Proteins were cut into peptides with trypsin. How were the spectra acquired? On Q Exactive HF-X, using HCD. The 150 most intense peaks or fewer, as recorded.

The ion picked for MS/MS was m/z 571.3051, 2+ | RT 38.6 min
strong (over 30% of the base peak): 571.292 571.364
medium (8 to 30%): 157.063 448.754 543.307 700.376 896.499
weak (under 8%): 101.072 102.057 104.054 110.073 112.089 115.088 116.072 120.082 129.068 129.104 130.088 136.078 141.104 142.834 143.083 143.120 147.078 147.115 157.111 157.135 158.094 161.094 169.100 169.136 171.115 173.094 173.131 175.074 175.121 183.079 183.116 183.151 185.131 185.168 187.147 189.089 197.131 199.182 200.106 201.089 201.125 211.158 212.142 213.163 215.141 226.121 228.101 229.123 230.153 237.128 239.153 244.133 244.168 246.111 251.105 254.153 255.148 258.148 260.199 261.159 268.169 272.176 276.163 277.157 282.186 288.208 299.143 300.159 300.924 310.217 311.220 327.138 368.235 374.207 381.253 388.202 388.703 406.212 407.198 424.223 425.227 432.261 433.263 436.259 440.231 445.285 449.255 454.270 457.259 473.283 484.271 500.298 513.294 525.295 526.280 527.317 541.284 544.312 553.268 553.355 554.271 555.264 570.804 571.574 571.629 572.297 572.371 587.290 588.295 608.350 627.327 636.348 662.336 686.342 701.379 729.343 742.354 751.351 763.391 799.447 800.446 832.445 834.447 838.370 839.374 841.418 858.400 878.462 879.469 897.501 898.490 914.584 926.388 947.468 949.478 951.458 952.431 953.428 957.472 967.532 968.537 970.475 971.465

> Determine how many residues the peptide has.
10 residues.

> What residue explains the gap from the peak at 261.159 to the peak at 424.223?
Spacing 163.064 -> tyrosine (Y), residue mass 163.063.

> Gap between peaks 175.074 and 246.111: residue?
Between the peaks lies a gap of 71.037, matching alanine (A), for which the residue mass is 71.037.

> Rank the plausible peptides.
{"SSAPVLYYNK": "99%"}

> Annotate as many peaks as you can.
y1-H2O	129.10
y1-NH3	130.09
imm. Y	136.08
a2	147.08
y1	147.12
b2-H2O	157.06
b2	175.07
b3-H2O	228.10
y2-NH3	244.13
b3	246.11
y2	261.16
int APV	268.17
int PVL	310.22
int PVL isotope	311.22
int APVL	381.25
y3-H2O	406.21
y3-NH3	407.20
y3	424.22
y3 isotope	425.23
y7 2+	448.75
y7 2+ isotope	449.26
int PVLY	473.28
y8 2+	484.27
int LYYN	554.27
y4	587.29
y4 isotope	588.30
int PVLYY	636.35
y5	700.38
y5 isotope	701.38
y6	799.45
y6 isotope	800.45
y7-NH3	879.47
y7	896.50
y7 isotope	897.50
y8	967.53
y8 isotope	968.54

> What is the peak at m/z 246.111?
Peak m/z 246.111 -> b3: the first 3 residues (SSA), charge 1+.

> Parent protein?
ABC transporter substrate-binding protein (KII88_04895, A0AB35FZ04, Leuconostoc gelidum), residues 147 to 156 (not unique: other genes encoding it, 2).